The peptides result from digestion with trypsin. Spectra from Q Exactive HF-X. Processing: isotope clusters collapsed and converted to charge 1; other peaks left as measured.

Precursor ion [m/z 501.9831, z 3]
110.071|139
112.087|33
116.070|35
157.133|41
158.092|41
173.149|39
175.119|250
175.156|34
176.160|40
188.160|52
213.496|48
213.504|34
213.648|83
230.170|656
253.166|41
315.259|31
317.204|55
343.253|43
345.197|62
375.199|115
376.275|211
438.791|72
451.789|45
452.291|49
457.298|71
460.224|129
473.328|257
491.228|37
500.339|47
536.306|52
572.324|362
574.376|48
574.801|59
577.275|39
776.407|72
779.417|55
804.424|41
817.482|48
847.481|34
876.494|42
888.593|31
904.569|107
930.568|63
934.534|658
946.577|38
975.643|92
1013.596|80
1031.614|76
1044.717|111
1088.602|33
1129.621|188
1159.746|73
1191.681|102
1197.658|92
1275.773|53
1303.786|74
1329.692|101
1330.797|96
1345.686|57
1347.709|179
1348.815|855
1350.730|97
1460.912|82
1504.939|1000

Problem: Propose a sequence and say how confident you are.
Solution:
* [TMT6plex]-DDK[TMT6plex]LTPK[TMT6plex] (confidence 0.99)

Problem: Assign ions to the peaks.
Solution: tag ion at 230.170 | a1 at 317.204 | b1 at 345.197 | y1 at 376.275 | b2 at 460.224 | y2 at 473.328 | y3 at 574.376 | b3 at 817.482 | b4 at 930.568 | b5-H2O at 1013.596 | b5 at 1031.614 | y5 at 1044.717 | y6 at 1159.746

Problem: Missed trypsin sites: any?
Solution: Total missed: 1 (after K3).